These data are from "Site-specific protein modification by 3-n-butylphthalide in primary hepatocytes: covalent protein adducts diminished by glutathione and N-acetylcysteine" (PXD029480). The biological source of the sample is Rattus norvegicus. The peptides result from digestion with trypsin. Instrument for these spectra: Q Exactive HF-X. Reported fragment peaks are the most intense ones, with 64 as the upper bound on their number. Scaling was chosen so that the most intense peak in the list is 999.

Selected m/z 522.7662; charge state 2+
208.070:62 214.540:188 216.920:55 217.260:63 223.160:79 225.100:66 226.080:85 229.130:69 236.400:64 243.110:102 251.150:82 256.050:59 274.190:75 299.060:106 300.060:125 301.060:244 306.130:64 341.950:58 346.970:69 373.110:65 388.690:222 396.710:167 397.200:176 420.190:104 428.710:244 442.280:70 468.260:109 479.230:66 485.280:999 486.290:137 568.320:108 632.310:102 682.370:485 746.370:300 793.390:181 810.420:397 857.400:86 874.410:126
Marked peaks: y2 +VR 274.19, y4 +PN 485.28, y5 +M(+15.99) 632.31, y6 +N 746.37, y7 +Q 874.41, y4-NH3 468.26, y5-CH4SO 568.32, y7-CH4SO 810.42, y7-NH3 857.40
Plausible peptides: {"GIQNM(+15.99)PNVR": "confident"}
Chemical formula: C42H73N15O14S
Precursor error: -0.4 ppm
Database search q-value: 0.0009
Protein match: Sarcosine dehydrogenase, mitochondrial (Sardh, Q64380)
Residues: 304-312
Peptide ends: one end was not made by the enzyme